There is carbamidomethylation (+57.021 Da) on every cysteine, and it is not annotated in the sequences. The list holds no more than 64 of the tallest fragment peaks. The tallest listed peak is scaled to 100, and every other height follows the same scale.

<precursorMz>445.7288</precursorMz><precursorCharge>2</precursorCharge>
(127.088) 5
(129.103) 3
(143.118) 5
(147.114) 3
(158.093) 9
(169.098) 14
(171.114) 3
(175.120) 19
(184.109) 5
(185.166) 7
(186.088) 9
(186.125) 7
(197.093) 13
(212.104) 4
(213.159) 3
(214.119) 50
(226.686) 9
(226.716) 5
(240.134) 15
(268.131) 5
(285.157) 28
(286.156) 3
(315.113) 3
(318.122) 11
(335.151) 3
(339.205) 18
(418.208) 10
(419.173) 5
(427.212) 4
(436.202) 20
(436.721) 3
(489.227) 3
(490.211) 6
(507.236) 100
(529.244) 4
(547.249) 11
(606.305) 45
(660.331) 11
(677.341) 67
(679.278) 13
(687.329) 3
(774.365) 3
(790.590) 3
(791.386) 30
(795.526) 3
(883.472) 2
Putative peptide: VNAVATCR
Confidence: high, 99%
PTMs: only the fixed ones
Calculated mass: 889.4440 Da
Precursor error: -1.1 ppm
Intensity explained: 74%
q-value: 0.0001
Source protein: Nuclear apoptosis-inducing factor 1 (NAIF1, Q69YI7)
Position in protein: 55-62
Observed mass: 889.443 Da
Residues whose order the peaks leave open: none
Peaks accounted for: y4 (507.236), y6 (677.341), b2 (214.119), y5 (606.305), y7 (791.386), b3 (285.157), y3 (436.202), y1 (175.120), b2-17 (197.093), y2-17 (318.122), NA internal (186.088), y1-17 (158.093), a2 (186.125), y4-17 (490.211), b3-17 (268.131), AV-28 internal (143.118), y3-17 (419.173), precursor-18^2 (436.721), y4-18 (489.227), y2 (335.151), y7-17 (774.365), AV internal (171.114)

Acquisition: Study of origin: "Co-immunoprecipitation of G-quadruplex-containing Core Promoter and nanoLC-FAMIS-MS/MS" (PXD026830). The material is from Homo sapiens. The study asks how G-quadruplex structures in core promoter DNA influence transcription by identifying nuclear proteins that bind a biotin-labeled G4-forming core promoter DNA. Pull-downs with HEK293T nuclear extract were done with or without the G4-stabilizing ligand TMPyP4 (20 µM). Sample conditions: strain: HEK293T; material: nuclear extract; extract: pull-down with biotinylated G4-containing core promoter DNA; treatment: vehicle (DMSO). Protein digestion was performed with trypsin. Tandem mass spectra were obtained on Orbitrap Exploris 480 by means of HCD fragmentation.